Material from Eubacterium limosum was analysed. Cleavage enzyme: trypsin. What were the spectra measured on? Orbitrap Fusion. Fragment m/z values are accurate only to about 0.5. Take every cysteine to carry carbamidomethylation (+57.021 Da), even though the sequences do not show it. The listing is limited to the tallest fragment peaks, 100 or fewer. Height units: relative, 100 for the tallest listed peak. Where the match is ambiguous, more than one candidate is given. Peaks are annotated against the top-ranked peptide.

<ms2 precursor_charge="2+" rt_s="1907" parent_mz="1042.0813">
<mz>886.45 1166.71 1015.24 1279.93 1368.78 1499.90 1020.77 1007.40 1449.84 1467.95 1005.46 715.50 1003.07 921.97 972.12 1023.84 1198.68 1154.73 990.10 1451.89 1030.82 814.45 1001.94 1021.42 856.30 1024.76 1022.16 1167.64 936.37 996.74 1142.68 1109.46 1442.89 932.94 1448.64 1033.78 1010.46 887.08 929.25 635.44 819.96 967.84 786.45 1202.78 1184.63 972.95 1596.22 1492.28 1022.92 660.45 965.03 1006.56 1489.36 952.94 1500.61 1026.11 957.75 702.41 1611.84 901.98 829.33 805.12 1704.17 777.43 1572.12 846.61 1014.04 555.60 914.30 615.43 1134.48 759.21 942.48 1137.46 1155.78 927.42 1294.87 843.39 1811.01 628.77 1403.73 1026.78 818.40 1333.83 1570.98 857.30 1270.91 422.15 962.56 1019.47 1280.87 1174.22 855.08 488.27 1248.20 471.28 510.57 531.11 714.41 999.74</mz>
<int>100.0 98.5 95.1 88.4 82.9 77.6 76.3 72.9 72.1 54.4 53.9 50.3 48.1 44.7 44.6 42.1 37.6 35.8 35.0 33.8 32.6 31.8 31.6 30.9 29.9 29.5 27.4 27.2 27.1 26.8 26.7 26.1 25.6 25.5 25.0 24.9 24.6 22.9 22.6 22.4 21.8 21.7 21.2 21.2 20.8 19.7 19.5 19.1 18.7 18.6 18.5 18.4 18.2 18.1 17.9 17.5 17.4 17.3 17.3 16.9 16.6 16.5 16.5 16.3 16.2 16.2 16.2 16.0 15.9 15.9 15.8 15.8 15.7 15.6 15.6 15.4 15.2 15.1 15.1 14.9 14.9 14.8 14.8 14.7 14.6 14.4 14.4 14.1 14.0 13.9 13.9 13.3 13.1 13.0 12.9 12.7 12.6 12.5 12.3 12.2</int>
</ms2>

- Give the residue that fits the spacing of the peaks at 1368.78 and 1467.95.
  It works out to 99.17, which fits valine (V) (residue mass 99.07).

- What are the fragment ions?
  488.27 [y4] | 715.50 [y6] | 555.60 [y10^2] | 1166.71 [y11] | 1279.93 [y12] | 1442.89 [y13] | 1499.90 [y14] | 1570.98 [y15] | 886.45 [y18^2] | 1198.68 [b13] | 1368.78 [b15] | 1467.95 [b16] | 786.45 [b9-H2O] | 1449.84 [b16-H2O] | 814.45 [y7 or y16^2] | 1167.64 [y11+i] | 1280.87 [y12+i] | 1572.12 [y15+i]

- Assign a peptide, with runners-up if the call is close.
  {"VLVSGGAGYIGSHAVVQLLDK": 0.99}

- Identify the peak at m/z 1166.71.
  The peak at m/z 1166.71 is the ion y11, which here means the last 11 residues (GSHAVVQLLDK), charge 1+.

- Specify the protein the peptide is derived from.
  UDP-glucose 4-epimerase (B2M23_07310, A0AAC9QT07), residues 3 to 23.

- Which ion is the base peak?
  m/z 886.45 = y18^2; the last 18 residues (SGGAGYIGSHAVVQLLDK), charge 2+.

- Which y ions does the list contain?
  y4, y6, y10, y11, y12, y13, y14, y15 and y18.